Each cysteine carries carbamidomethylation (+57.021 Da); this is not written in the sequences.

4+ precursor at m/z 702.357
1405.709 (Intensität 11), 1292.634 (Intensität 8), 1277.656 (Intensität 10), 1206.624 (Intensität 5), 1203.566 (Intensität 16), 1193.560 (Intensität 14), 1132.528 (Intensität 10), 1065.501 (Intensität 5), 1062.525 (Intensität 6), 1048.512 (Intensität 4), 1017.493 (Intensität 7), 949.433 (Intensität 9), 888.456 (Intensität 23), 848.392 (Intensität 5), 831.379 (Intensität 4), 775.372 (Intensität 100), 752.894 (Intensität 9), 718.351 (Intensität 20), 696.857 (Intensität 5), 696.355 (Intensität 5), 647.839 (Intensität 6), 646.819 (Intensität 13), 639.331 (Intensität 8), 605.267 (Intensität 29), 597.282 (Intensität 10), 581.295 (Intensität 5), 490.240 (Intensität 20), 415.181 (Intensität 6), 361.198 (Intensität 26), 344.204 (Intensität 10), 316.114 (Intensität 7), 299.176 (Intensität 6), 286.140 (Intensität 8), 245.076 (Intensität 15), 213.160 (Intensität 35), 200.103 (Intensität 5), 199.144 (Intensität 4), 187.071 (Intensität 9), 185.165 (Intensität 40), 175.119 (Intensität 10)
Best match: IVMLTGDHPEIAQVVADELGIDEWR
How sure: firm
Chemical formula: C124H196N32O40S
Share of listed intensity explained: 82%
Bonds covered: 16 of 24
Protein: Manganese-exporting P-type ATPase (ctpC, P9WPT5)
Protein positions: 559-583
Protein's organism: Mycobacterium tuberculosis
Residues the ladder does not order: I1-V2, L4-I11
Identified fragments:
175.119,y1
185.165,a2
187.071,internal-AD
199.144,internal-VV
200.103,internal-AQ
213.160,b2
245.076,internal-DE
286.140,internal-VAD
299.176,internal-AQV
316.114,internal-ADE
344.204,b3
361.198,y2
415.181,internal-VADE
490.240,y3
605.267,y4
639.331,b12++
718.351,y5
752.894,b14++
775.372,y6
888.456,y7
1017.493,y8
1132.528,y9
1203.566,y10
1206.624,b11
1277.656,b12
1405.709,b13

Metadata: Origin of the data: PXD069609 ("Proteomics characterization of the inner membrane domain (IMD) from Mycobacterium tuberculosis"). Sample from Mycobacterium tuberculosis TBR27. Experimental condition: material: inner membrane domain fraction; medium: Middlebrook 7H9 with OADC. Cleaved with trypsin. Instrument used: Q Exactive.